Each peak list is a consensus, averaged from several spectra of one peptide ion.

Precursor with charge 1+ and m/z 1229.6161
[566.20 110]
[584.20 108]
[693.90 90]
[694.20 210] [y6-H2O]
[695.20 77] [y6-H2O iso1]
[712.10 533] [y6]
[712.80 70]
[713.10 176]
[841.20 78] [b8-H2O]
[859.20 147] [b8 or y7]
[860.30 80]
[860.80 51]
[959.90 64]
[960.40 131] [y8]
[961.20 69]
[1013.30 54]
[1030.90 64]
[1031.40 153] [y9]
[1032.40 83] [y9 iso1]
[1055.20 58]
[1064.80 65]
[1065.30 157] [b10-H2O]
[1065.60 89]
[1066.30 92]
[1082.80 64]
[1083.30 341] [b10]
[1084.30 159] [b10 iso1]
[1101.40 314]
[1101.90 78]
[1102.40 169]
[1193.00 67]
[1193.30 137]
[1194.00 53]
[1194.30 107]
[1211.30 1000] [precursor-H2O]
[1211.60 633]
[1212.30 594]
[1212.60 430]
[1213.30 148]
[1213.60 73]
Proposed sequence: VVATFPEDSHK
Confidence in the match: secure, 99%
PTMs: none
Bond coverage: 4 of 10
Source protein: Molybdate-binding protein ModA (modA, P37329)
Location: 206-216
Species: Escherichia coli

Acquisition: The sample derives from Escherichia coli. Method used for fragmentation: CID. Fragment m/z values are accurate only to about 0.5.